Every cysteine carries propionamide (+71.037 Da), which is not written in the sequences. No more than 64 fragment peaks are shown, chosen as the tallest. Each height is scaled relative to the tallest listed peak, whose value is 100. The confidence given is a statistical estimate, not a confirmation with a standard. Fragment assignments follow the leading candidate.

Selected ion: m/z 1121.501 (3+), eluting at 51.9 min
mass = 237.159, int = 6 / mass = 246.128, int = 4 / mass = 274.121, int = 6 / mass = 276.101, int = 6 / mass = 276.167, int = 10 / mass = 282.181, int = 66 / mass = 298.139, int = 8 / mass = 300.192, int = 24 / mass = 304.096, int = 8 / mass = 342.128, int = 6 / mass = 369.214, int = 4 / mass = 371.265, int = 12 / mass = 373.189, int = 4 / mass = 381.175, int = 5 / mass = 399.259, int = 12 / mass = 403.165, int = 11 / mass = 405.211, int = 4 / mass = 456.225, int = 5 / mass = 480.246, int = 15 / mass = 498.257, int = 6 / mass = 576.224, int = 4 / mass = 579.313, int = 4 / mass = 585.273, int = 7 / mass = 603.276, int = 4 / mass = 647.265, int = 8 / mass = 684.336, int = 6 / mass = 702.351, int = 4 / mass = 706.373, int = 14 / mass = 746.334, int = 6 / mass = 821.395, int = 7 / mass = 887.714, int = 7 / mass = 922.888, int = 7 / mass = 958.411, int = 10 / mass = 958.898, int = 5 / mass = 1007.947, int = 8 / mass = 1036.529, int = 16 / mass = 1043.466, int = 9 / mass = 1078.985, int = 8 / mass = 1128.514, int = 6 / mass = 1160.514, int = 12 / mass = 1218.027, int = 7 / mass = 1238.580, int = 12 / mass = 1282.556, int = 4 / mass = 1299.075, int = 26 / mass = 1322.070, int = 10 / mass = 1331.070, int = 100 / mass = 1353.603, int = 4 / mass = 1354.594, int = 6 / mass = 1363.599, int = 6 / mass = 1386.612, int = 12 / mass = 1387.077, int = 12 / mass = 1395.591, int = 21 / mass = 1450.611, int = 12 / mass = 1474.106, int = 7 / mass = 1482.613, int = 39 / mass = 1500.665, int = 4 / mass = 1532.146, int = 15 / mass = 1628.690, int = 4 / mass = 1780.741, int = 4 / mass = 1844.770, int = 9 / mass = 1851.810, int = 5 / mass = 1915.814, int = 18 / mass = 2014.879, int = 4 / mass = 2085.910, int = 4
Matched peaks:
246.13	int. VC-CO
274.12	int. VC
276.10	int. M(+15.99)Q
276.17	y_2
282.18	b_3-H2O
300.19	b_3
304.10	int. CE
342.13	int. PED
371.27	a_4
373.19	int. VVC
399.26	b_4
403.17	int. VCE
405.21	y_3
576.22	int. PEDYA
647.27	int. PEDYAA
684.34	b_6-H2O
702.35	b_6
706.37	y_6
821.40	y_7
922.89	y_16^2
958.41	y_17^2
1007.95	y_18^2
1036.53	y_9
1043.47	b_9
1078.99	y_20^2
1128.51	y_21-CH4SO^2
1160.51	y_21^2
1218.03	y_22^2
1238.58	y_11
1282.56	y_23^2
1299.08	y_24-CH4SO^2
1322.07	y_24-H2O^2
1331.07	y_24^2
1353.60	y_12
1363.60	y_25-CH4SO^2
1386.61	y_25-H2O^2
1387.08	y_25-NH3^2
1395.59	y_25^2
1450.61	y_26-CH4SO^2
1474.11	y_26-NH3^2
1482.61	y_26^2
1532.15	y_27^2
1628.69	y_14
1844.77	y_16
1851.81	y_17-CH4SO
1915.81	y_17
2014.88	y_18
2085.91	y_19
Sequence: VTVVCEPEDYAAVASEM(+15.99)QDSDSKDTSLETR
Match probability: 99%
Backbone bonds with an ion: 20 of 29
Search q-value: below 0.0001
Species: Bos taurus
Neutral mass: 3361.481 Da
Order taken from the database: V1-V3, S15-E16, M17-Q18, S20-D21, S22-K23, T25-L27, T29-R30

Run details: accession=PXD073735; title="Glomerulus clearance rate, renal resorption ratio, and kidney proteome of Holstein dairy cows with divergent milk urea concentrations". Sampled organism(s): Bos taurus. Sample details: strain: German Holstein; material: kidney cortex and medulla; medium: total mixed ration, 15% crude protein. Peptides were generated by digestion with trypsin. The spectra were recorded on Q Exactive HF.